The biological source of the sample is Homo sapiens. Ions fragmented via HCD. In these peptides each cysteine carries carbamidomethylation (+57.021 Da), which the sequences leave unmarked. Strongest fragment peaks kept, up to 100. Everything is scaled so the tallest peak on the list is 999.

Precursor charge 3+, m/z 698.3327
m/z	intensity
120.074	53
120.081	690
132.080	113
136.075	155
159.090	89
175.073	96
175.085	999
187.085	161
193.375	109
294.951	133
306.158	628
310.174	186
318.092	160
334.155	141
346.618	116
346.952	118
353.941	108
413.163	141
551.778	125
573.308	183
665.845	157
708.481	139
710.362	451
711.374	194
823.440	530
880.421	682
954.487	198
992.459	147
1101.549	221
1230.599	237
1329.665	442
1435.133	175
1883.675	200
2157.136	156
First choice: FWDDSIVEFMIHNGNLR
Assignment confidence: 0.99
Other contenders: none in contention
Intensity explained: 55%; Bond coverage: 8 of 16
Explained peaks:
| m/z | ion |
|---|---|
| 573.308 | y5 |
| 710.362 | y6 +H |
| 823.440 | y7 +I |
| 954.487 | y8 +M |
| 1101.549 | y9 +F |
| 1230.599 | y10 +E |
| 1329.665 | y11 +V |
| 880.421 | y15^2+ |
| 334.155 | b2 +FW |
| 306.158 | a2 |
| 318.092 | int(DDS) |
| 120.081 | imm F |
| 159.090 | imm W |